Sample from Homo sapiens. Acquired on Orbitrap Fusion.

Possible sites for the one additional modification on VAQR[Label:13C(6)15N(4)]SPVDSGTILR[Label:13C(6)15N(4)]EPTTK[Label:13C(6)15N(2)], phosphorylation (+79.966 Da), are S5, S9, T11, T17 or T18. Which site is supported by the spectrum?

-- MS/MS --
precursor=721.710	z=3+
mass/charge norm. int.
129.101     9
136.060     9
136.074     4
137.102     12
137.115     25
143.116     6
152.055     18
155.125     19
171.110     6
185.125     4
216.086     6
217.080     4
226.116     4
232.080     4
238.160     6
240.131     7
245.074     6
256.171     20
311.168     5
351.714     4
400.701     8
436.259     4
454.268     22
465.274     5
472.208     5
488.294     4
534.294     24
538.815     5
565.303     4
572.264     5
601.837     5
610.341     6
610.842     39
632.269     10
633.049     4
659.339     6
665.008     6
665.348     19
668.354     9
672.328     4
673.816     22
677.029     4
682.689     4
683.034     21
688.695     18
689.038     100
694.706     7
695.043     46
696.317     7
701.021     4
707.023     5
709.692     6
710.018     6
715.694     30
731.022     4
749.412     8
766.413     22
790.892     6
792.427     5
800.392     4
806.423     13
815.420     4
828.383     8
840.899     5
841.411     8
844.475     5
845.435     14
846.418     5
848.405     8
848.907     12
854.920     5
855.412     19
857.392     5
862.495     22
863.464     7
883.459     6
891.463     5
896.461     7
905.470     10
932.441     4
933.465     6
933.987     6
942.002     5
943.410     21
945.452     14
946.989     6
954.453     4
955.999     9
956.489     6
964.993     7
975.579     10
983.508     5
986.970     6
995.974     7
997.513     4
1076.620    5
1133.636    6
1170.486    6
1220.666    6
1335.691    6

What is seen for y11(2+) at 610.842, y14(2+) at 766.413 and b8 at 943.410 fits S5 and does not fit S9. S5 fits y11(2+) at 610.842, y14(2+) at 766.413 and b8 at 943.410; the alternative, T11, fails to. Judged by y4 at 454.268, y11(2+) at 610.842 and y7 at 862.495, the fit is to S5 and not to T17. Assigned site S5: VAQR[Label:13C(6)15N(4)]S[Phospho]PVDSGTILR[Label:13C(6)15N(4)]EPTTK[Label:13C(6)15N(2)].

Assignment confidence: 0.99
Fragment assignments: 137.115 y1-18, 143.116 a2, 155.125 y1, 171.110 b2, 238.160 y2-18, 256.171 y2, 436.259 y4-18, 454.268 y4, 465.274 b4, 472.208 b8(2+), 488.294 y8(2+), 534.294 b5-98, 538.815 y9(2+), 565.303 y5-18, 601.837 y11-18(2+), 610.842 y11(2+), 632.269 b5, 659.339 y12-18(2+), 668.354 y12(2+), 689.038 parent-98(3+), 715.694 parent-18(3+), 749.412 y6, 766.413 y14(2+), 790.892 b14(2+), 800.392 a7, 806.423 b15-98(2+), 828.383 b7, 840.899 y15-18(2+), 841.411 y15-18(2+)+i, 844.475 y7-18, 845.435 b8-98, 846.418 b15-18(2+), 855.412 b15(2+), 862.495 y7, 905.470 b17-98(2+), 943.410 b8, 945.452 b17-18(2+), 954.453 b17(2+), 955.999 b18-98(2+), 956.489 b18-98(2+)+i, 975.579 y8, 983.508 y18-98(2+), 995.974 b18-18(2+), 1076.620 y9, 1133.636 y10, 1170.486 b11-18, 1220.666 y11, 1335.691 y12